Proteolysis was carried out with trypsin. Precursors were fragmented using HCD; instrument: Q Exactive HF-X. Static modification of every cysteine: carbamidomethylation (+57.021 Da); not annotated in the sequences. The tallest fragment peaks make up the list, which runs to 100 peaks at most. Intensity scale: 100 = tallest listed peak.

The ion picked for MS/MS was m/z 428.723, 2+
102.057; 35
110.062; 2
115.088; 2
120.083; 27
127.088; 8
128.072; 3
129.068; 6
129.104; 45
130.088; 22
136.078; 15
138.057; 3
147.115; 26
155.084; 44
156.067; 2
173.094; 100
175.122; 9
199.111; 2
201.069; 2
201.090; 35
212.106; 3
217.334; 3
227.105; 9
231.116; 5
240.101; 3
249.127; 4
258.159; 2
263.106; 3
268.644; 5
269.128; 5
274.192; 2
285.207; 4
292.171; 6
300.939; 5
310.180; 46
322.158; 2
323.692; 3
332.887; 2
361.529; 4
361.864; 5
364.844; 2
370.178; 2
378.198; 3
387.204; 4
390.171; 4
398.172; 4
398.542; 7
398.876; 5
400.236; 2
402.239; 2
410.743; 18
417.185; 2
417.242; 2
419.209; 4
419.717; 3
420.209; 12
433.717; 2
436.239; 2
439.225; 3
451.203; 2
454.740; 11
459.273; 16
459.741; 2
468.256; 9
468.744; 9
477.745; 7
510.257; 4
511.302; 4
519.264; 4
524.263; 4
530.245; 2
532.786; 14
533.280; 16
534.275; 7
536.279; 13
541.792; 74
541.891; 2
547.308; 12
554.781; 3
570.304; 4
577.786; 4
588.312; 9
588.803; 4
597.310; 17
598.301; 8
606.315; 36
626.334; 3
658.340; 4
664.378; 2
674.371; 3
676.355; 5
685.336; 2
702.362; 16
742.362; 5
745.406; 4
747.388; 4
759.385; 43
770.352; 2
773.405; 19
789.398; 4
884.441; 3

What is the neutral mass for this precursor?
Applying (m/z − 1.00728) × 2 yields 855.431 Da.

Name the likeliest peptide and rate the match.
#1 PGNEGQVR (99%)

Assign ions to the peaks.
| m/z | ion |
|---|---|
| 102.057 | immonium E |
| 127.088 | a2+ |
| 155.084 | b2+ |
| 175.122 | y1+ |
| 269.128 | b3+ |
| 274.192 | y2+ |
| 370.178 | a4+ |
| 398.172 | b4+ |
| 419.717 | p-H2O++ |
| 420.209 | p-NH3++ |
| 459.273 | y4+ |
| 570.304 | y5-H2O+ |
| 588.312 | y5+ |
| 685.336 | y6-NH3+ |
| 702.362 | y6+ |
| 742.362 | y7-NH3+ |
| 759.385 | y7+ |

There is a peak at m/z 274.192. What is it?
m/z 274.192 represents y2+, namely the last 2 residues (VR), charge 1+.

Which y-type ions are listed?
y1, y2, y4, y5, y6 and y7.